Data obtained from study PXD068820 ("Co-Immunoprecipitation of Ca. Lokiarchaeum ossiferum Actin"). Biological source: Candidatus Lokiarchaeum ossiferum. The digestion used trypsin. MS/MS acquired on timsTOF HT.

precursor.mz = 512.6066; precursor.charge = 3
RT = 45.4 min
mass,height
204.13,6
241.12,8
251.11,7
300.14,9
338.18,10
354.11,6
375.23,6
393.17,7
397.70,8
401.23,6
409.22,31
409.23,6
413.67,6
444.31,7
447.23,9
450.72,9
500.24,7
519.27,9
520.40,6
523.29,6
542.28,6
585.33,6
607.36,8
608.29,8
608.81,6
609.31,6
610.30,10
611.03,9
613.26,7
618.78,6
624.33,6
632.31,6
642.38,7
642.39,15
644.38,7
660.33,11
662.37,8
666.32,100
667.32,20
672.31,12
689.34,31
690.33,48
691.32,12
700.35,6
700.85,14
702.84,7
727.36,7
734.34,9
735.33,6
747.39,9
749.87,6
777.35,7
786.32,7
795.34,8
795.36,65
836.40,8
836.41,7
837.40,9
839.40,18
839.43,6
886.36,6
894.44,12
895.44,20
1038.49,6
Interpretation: AGVTTVIVEGAEAYR
Confidence in the match: 0.90
Formula: C67H110N18O23
Monoisotopic mass: 1534.7991 Da
Mass error: -0.7 ppm
Share of listed intensity explained: 31%
Protein match: Dihydromethanophenazine:CoB--CoM heterodisulfide reductase subunit D (NEF87_000687, A0ABY6HLL8)
Position in protein: 219-233
Taxon: Candidatus Lokiarchaeum
Assigned peaks:
m/z 666.32: y6+
m/z 795.36: y7+
m/z 409.22: y3+
m/z 642.39: b7+
m/z 894.44: y8+
m/z 338.18: y2+
m/z 777.35: y7-H2O+